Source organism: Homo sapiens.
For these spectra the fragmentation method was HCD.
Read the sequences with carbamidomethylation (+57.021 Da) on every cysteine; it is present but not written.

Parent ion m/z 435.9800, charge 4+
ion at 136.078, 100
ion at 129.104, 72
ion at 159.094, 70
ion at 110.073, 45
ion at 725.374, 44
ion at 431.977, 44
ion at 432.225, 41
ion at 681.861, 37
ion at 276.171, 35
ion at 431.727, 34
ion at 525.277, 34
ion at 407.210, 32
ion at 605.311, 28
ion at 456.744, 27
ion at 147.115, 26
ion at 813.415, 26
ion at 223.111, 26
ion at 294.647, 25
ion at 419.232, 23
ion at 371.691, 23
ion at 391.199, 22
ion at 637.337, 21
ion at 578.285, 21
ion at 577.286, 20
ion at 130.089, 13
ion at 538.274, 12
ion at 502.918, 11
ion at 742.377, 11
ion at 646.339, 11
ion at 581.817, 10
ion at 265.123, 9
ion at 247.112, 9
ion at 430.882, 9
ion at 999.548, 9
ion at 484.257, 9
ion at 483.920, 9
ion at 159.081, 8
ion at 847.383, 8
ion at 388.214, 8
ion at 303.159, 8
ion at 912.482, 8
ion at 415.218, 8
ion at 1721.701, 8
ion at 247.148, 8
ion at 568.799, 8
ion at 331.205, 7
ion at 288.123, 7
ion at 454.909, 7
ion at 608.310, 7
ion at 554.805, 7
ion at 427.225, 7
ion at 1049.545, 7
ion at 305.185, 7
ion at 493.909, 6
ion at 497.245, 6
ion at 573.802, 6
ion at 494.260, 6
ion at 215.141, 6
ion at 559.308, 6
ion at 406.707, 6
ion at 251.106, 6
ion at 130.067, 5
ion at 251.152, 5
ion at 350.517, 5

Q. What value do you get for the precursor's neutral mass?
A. 1739.891 Da, from (m/z − 1.00728) × 4.

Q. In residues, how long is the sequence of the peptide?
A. The peptide has 15 residues.

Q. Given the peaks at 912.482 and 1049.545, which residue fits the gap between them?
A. The match is histidine (H): gap 137.063, residue mass 137.059.

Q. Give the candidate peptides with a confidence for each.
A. KYSAELHVAHWNSAK [confident, 99%]

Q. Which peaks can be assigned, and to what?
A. 110.07: imm(H), 129.10: y1-H2O, 130.09: y1-NH3, 136.08: imm(Y), 147.12: y1, 159.09: imm(W), 223.11: int YS-CO, 251.11: int YS, 251.15: int LH, 288.12: int SAE, 294.65: y5-NH3^2, 303.16: y5^2, 305.19: y3, 350.52: y9^3, 371.69: y6^2, 388.21: y10^3, 406.71: b7-NH3^2, 407.21: y7^2, 415.22: b7^2, 419.23: y4, 431.73: parent-NH3^4, 431.98: parent-NH3^4 iso1, 432.23: b4-H2O, 454.91: y12^3, 456.74: y8^2, 483.92: y13^3, 484.26: y13^3 iso1, 494.26: int VAHW, 525.28: y9^2, 538.27: y14^3, 568.80: b10^2, 581.82: y10^2, 605.31: y5, 637.34: y11-H2O^2, 646.34: y11^2, 681.86: y12^2, 725.37: y13^2, 742.38: y6, 813.42: y7, 912.48: y8, 999.55: b9, 1049.55: y9

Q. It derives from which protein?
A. Carbonic anhydrase 1 (CA1, P00915), residues 114 to 128.

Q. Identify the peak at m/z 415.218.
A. Identity of m/z 415.218: b7^2 - the first 7 residues (KYSAELH), charge 2+.